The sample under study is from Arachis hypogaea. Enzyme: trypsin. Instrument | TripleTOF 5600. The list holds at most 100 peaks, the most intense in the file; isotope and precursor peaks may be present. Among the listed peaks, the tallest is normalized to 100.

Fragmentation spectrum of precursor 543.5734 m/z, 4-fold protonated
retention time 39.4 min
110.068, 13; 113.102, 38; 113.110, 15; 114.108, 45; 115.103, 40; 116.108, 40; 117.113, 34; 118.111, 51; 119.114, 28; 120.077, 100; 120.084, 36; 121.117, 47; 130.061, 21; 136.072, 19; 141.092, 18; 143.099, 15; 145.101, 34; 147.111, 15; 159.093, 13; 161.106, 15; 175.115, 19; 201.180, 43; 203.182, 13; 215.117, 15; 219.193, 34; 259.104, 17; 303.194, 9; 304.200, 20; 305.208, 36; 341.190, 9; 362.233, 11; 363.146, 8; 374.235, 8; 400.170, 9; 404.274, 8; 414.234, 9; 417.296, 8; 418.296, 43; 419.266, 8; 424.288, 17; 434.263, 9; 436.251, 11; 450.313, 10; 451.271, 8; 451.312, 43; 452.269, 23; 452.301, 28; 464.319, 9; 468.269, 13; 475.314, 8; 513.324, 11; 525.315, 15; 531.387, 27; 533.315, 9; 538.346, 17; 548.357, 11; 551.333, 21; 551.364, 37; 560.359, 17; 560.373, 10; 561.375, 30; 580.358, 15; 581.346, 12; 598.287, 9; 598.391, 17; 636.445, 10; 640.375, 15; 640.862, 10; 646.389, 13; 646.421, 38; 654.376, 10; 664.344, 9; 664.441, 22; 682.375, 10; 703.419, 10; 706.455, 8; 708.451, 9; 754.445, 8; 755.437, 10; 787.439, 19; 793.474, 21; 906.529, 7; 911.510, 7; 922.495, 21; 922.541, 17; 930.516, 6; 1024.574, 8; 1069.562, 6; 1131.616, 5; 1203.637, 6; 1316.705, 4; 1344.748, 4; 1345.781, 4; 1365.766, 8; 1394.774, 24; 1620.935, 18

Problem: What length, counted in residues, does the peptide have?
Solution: A total of 13 residues.

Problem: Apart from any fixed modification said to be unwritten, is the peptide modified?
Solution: Yes (an iTRAQ 8-plex tag on the N-terminus and an iTRAQ 8-plex tag on K13).

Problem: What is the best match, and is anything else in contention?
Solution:
1. (+304.21)-FVILDVRPEAEFK(+304.21) - fairly confident

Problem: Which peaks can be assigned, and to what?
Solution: 451.312 is y1; 598.391 is y2; 1024.574 is y6; 640.375 is y8^2; 1394.774 is y9; 754.445 is y10^2; 1620.935 is y11; 551.364 is b2; 664.441 is b3; 787.439 is b11^2; 646.421 is b3-H2O; 424.288 is a1; 636.445 is a3; 113.102 is reporter ion; 113.110 is reporter ion; 114.108 is reporter ion; 115.103 is reporter ion; 116.108 is reporter ion; 117.113 is reporter ion; 118.111 is reporter ion; 119.114 is reporter ion; 121.117 is reporter ion

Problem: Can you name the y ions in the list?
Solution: y1, y2, y6, y8, y9, y10 and y11.

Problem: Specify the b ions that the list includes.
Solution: b2, b3 and b11.

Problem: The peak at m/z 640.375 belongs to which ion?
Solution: That's y8^2 at m/z 640.375, in other words the last 8 residues (VRPEAEFK), charge 2+.